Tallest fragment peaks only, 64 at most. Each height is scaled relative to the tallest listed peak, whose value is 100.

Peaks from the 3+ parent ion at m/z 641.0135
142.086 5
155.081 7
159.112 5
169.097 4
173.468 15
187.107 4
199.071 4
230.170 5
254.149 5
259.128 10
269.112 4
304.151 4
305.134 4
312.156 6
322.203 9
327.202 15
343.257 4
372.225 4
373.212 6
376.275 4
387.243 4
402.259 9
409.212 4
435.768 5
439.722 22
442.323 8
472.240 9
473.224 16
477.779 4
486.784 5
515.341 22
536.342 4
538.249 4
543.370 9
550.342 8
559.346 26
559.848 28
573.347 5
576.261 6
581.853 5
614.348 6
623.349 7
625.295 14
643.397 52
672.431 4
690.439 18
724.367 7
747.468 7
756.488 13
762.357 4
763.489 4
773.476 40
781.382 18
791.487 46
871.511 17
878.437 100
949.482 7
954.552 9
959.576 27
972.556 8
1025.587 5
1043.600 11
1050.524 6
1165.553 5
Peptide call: [TMT6plex]-ATIQLDTAPGVFESSR (0.99)
Modifications: a TMT 6/10/11-plex tag on the N-terminus
Calculated monoisotopic mass: 1920.0155 Da
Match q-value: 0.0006
Neutral mass: 1920.019 Da
Residues whose order the peaks leave open: A1-T2, F12-R16
Fragment ions: y8 at 878.437; b4 at 643.397; b3 at 515.341; y8²⁺ at 439.722; y7 at 781.382; b6 at 871.511; y5 at 625.295; b5 at 756.488; b8 at 1043.600; b7-H2O at 954.552; b2 at 402.259; b7 at 972.556; int PG at 155.081; y9 at 949.482; y6 at 724.367; y10 at 1050.524; cleaved tag at 230.170; int PGV at 254.149; y11 at 1165.553; b8-H2O at 1025.587; int AP at 169.097; y5-H2O²⁺ at 304.151

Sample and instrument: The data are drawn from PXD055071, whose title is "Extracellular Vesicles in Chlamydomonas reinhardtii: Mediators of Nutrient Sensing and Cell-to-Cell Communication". The sample derives from Chlamydomonas reinhardtii. Experimental condition: material: extracellular vesicles from culture medium. Enzymatic digestion was performed using trypsin. Peptides were fragmented with HCD and the spectra were recorded on Orbitrap Fusion.